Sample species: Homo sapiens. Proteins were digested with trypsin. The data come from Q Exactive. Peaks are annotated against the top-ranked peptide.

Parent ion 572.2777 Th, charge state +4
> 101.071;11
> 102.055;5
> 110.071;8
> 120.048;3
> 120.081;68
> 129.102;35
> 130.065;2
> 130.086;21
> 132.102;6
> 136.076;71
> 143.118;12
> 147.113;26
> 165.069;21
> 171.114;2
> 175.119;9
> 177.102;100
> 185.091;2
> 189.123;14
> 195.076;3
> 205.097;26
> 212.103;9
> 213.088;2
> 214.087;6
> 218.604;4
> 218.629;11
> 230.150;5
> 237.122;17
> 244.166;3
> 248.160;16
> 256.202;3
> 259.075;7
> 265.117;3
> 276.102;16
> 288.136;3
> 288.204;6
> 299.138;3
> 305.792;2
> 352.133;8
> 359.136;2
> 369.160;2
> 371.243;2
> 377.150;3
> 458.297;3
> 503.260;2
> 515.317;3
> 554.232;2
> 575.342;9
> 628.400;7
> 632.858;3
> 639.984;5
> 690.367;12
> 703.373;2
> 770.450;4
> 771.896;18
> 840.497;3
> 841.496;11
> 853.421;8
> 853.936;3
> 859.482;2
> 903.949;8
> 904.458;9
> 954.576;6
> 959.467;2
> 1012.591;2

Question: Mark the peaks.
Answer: 147.113 y1 +K | 248.160 y2 +T | 458.297 y4 +PL | 515.317 y5 +G | 628.400 y6 +L | 575.342 y10^2 | 632.858 y11^2 +D | 690.367 y12^2 +D | 771.896 y13^2 +Y | 853.421 y14^2 +Y | 903.949 y15^2 +T | 205.097 b2 +GF | 352.133 b3 +M(ox) | 129.102 y1-18 | 130.086 y1-17 | 230.150 y2-18 | 959.467 y16-17^2 | 288.136 b3-64 | 177.102 a2 | 143.118 int LG-28 | 171.114 int LG | 237.122 int TY-28 | 265.117 int TY | 276.102 int M(ox)Q | 359.136 int M(ox)QT-18 | 377.150 int M(ox)QT | 101.071 Q immonium | 110.071 H immonium | 120.081 F immonium | 136.076 Y immonium | 904.458 y15^2 13C

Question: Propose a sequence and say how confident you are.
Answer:
1) GFM(ox)QTYYDDHLRDLGPLTK [99%]